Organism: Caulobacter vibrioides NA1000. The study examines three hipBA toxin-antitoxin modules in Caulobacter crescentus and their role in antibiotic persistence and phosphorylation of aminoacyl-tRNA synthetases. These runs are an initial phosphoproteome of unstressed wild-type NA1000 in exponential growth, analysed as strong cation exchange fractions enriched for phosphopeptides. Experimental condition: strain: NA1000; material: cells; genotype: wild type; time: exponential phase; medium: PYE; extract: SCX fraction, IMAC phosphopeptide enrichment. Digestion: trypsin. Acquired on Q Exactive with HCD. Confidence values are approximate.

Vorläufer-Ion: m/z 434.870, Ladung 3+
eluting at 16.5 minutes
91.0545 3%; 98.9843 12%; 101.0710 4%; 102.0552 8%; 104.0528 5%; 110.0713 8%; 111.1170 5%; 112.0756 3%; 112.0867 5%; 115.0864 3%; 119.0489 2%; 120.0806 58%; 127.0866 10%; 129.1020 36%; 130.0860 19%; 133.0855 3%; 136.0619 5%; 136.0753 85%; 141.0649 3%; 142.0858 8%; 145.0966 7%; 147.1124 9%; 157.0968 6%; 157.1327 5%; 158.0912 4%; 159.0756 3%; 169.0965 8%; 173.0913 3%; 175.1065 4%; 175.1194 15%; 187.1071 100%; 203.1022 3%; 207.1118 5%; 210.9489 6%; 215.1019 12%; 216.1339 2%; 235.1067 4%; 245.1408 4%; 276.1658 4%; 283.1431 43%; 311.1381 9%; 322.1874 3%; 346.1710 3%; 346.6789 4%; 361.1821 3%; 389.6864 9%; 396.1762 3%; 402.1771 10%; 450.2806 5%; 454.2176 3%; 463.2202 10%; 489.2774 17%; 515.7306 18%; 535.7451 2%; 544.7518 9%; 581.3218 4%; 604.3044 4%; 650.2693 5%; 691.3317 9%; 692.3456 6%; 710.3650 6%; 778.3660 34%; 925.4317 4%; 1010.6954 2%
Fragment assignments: 147.1124 y1; 489.2774 y4; 245.1408 y4^2; 604.3044 y5; 691.3317 y6; 346.1710 y6^2; 778.3660 y7; 389.6864 y7^2; 925.4317 y8; 463.2202 y8^2; 544.7518 y9^2; 215.1019 b2; 129.1020 y1-H2O; 130.0860 y1-NH3; 454.2176 y8-H2O^2; 535.7451 y9-H2O^2; 187.1071 a2; 207.1118 internal FS-CO; 235.1067 internal FS; 283.1431 internal YF-CO; 311.1381 internal YF; 112.0867 immonium R-NH3; 120.0806 immonium F; 136.0753 immonium Y
Suggested sequence: DVYFSSDARDK (high, 99%)
Formula: C56H83N15O21 | Calculated monoisotopic mass: 1301.5888 Da | Matched intensity: 69% | Bonds covered: 7 of 10 | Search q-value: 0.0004 | Neutral mass: 1301.588 Da | Stretches of unproven order: D1-V2, A8-D10